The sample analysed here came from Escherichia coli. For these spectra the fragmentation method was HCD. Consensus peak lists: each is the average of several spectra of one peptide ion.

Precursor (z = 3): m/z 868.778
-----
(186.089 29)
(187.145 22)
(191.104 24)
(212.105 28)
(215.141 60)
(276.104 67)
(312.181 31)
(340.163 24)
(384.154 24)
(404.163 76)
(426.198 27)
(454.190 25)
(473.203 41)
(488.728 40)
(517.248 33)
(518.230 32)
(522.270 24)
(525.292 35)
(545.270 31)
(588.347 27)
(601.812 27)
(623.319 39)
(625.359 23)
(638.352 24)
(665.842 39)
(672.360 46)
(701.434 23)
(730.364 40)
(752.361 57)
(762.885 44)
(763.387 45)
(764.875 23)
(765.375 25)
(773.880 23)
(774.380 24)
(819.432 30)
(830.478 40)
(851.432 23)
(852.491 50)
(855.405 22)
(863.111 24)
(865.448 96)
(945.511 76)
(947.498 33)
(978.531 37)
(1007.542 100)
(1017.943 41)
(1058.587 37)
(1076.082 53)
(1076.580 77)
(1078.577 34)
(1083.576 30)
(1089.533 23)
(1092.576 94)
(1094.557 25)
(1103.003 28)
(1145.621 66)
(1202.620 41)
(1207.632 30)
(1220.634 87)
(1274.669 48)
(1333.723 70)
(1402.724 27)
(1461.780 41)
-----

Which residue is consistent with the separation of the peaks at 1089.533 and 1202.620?
The gap amounts to 113.087; the matching residue is leucine or isoleucine (L/I) at residue mass 113.084.

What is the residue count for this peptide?
It contains 23 residues.

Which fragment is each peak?
a4 426.198
b4 454.190
b9(2+) 488.728
b10(2+) 545.270
y5 588.347
b11(2+) 601.812
b12(2+) 665.842
y6 701.434
b13(2+) 730.364
b14-18(2+) 764.875
b14-18(2+) 13C 765.375
b14(2+) 773.880
b14(2+) 13C 774.380
y7 830.478
parent-17(3+) 863.111
y8 945.511
y9 1058.587
y19(2+) 1076.082
y19(2+) 13C 1076.580
b10 1089.533
y10 1145.621
b11 1202.620
y11 1274.669
y12 1402.724

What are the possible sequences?
MANHPRPGDIIQESLDELNVSLR (very strong, 99%)

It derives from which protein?
Uncharacterized HTH-type transcriptional regulator YddM (yddM, P67699), residues 3 to 25.